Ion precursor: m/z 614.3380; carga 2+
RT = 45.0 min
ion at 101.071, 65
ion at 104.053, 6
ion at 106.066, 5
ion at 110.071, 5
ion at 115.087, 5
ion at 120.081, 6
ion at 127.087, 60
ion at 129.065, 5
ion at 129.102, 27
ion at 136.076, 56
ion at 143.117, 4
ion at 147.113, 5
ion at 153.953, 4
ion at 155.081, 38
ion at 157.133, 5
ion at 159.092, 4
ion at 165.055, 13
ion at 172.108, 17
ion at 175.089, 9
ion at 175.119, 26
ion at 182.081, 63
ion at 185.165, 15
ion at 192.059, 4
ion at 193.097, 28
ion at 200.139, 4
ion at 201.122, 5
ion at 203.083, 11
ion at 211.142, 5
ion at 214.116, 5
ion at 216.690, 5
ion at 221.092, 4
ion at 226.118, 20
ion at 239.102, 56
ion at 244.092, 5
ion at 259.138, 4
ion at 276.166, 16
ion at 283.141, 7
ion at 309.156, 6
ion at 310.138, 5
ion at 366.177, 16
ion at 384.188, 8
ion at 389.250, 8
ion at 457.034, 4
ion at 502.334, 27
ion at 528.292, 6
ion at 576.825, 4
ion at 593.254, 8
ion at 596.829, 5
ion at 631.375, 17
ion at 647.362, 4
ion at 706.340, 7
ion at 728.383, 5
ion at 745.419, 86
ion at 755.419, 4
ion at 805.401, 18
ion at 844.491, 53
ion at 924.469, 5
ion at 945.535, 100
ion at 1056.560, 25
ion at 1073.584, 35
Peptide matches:
  GPQTVNELLTR (99%)
Error: -0.4 ppm
Backbone bonds with an ion: 9 of 10
Precursor neutral mass: 1226.661 Da
Order not fixed by the main ion series: G1-P2
Peaks accounted for:
101.071 imm Q
127.087 a2
155.081 b2
175.119 y1
201.122 int TV
214.116 int VN
226.118 int PQ
244.092 int NE
259.138 y2-NH3
276.166 y2
283.141 b3
366.177 b4-H2O
384.188 b4
389.250 y3
502.334 y4
528.292 y9-H2O 2+
576.825 y10-H2O 2+
631.375 y5
745.419 y6
844.491 y7
945.535 y8
1056.560 y9-NH3
1073.584 y9

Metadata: Enzymatic digestion was performed using trypsin. Note that the instrument was Q Exactive.